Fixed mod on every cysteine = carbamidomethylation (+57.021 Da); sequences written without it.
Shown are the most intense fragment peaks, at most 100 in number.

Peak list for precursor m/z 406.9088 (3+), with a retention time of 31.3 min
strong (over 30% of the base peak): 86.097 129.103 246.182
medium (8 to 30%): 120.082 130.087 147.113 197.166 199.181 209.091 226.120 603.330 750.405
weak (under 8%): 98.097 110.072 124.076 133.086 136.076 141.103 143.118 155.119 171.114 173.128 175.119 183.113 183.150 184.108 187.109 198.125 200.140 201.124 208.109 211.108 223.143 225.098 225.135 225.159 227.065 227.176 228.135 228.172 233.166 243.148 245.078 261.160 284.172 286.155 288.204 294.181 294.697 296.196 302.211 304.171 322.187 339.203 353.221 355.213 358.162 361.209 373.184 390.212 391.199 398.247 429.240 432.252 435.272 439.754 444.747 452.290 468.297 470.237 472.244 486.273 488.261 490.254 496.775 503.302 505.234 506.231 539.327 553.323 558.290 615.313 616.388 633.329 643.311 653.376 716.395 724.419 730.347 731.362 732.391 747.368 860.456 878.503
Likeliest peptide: LLNKFLEDVK - confident
Mods: none | Elemental formula: C57H95N13O16 | Calculated mass: 1217.7020 Da | Mass error: +2.1 ppm | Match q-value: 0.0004 | Residues whose order the peaks leave open: none
Fragment matches: 147.113 [y1] | 246.182 [y2] | 361.209 [y3] | 490.254 [y4] | 750.405 [y6] | 878.503 [y7] | 439.754 [y7++] | 496.775 [y8++] | 553.323 [y9++] | 227.176 [b2] | 616.388 [b5] | 129.103 [y1-H2O] | 130.087 [y1-NH3] | 228.172 [y2-H2O] | 472.244 [y4-H2O] | 732.391 [y6-H2O] | 488.261 [y8-NH3++] | 452.290 [b4-NH3] | 199.181 [a2] | 200.140 [internal LN-CO] | 227.065 [internal ED-H2O] | 228.135 [internal LN] | 233.166 [internal FL-CO] | 243.148 [internal NK] | 245.078 [internal ED] | 261.160 [internal FL] | 358.162 [internal LED] | 503.302 [internal LNKF] | 505.234 [internal FLED] | 86.097 [immonium L/I] | 120.082 [immonium F]

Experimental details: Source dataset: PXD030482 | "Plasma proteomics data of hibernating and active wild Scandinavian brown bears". Sample origin: Ursus arctos arctos. Sample conditions: material: blood plasma (EDTA); extract: 50K MWCO filter permeate. Digestion: trypsin. Spectra from Q Exactive HF, fragmentation method HCD.